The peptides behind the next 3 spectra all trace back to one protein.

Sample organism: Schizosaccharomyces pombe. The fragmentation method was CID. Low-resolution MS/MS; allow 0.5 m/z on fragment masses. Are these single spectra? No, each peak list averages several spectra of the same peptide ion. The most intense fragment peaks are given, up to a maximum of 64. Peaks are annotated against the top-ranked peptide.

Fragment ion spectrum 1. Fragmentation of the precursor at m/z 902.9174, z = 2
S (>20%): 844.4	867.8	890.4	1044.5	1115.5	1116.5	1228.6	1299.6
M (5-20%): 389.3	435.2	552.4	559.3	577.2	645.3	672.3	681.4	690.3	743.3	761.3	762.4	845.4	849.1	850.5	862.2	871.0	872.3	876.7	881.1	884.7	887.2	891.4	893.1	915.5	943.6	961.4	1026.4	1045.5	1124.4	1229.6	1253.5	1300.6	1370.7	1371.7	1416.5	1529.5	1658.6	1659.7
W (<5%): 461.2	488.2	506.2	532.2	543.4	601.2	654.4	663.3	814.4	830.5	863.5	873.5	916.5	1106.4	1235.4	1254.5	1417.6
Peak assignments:
y3: 389.3
b4: 435.2
b5-H2O: 488.2
b5: 506.2
y4: 552.4
b6-H2O: 559.3
b6: 577.2
y5-H2O: 663.3
b7-H2O: 672.3
y5: 681.4
b7: 690.3
b8-H2O: 743.3
b8: 761.3
b8 iso1: 762.4
y6: 844.4
y6 iso1: 845.4
b9-H2O: 872.3
b9: 890.4
b9 iso1: 891.4
y7: 915.5
y7 iso1: 916.5
b10: 961.4
y8-H2O: 1026.4
y8: 1044.5
y8 iso1: 1045.5
b11-H2O: 1106.4
y9: 1115.5
y9 iso1: 1116.5
b11: 1124.4
y10: 1228.6
y10 iso1: 1229.6
b12-H2O: 1235.4
b12: 1253.5
b12 iso1: 1254.5
y11: 1299.6
y11 iso1: 1300.6
y12: 1370.7
y12 iso1: 1371.7
b13: 1416.5
b13 iso1: 1417.6
b15: 1658.6
b15 iso1: 1659.7
Match: FDGDAALAEAYEYLEK
ID confidence: very high

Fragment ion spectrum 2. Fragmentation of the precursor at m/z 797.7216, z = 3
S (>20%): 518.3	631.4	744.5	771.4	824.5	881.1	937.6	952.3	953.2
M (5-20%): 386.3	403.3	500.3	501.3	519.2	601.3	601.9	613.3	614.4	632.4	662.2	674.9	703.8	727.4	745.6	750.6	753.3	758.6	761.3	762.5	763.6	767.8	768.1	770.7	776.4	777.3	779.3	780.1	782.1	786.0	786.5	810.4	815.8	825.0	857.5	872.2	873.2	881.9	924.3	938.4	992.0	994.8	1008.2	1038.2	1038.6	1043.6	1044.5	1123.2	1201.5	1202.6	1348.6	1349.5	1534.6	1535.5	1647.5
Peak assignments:
y3-NH3: 386.3
y3: 403.3
y4-H2O: 500.3
y4-NH3: 501.3
y4: 518.3
y4 iso1: 519.2
b10^2: 601.3
y5-H2O: 613.3
y5-NH3: 614.4
y5: 631.4
y5 iso1: 632.4
b6: 662.2
b11^2: 674.9
b12^2: 703.8
y6-NH3: 727.4
y6: 744.5
y6 iso1: 745.6
b7: 761.3
b13^2: 768.1
b14^2: 824.5
y7: 857.5
b15^2: 881.1
b8: 924.3
b16^2: 937.6
y17-H2O^2: 1008.2
b9: 1038.6
y9: 1043.6
y9 iso1: 1044.5
b19^2: 1123.2
b10: 1201.5
b10 iso1: 1202.6
b11: 1348.6
b11 iso1: 1349.5
b13: 1534.6
b13 iso1: 1535.5
Match: FPNSSEVYNYFGEILLDQQK
ID confidence: very high

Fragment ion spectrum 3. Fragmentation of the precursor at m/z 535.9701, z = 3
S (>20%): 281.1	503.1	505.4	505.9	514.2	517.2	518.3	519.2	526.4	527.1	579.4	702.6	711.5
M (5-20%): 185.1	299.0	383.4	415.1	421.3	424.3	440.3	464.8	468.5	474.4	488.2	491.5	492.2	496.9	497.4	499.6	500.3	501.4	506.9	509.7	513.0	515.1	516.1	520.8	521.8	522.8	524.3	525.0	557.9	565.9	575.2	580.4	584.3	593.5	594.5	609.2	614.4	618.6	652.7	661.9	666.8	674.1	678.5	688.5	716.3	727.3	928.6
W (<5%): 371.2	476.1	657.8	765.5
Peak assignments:
b2: 185.1
b4: 371.2
y3 or b9^2: 421.3
y8^2 or b5-H2O: 440.3
b10^2: 464.8
y4: 492.2
y9^2: 496.9
b11-H2O^2: 505.4
b11^2: 514.2
b12^2: 557.9
y11^2: 575.2
y5: 579.4
y5 iso1: 580.4
b13^2: 593.5
b7: 614.4
y12^2: 618.6
y13^2: 661.9
b14^2: 666.8
y6: 678.5
y14-H2O^2: 702.6
y14^2: 711.5
b8: 727.3
y7: 765.5
b10: 928.6
Match: AIVSSGVLNSVSAFVR
ID confidence: very high

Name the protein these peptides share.
Probable mitochondrial import receptor subunit tom70 (tom70, O14217).

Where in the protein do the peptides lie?
AIVSSGVLNSVSAFVR (12-27), FDGDAALAEAYEYLEK (307-322), FPNSSEVYNYFGEILLDQQK (479-498).

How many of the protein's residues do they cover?
Coverage: 52 of 625 residues, 8%.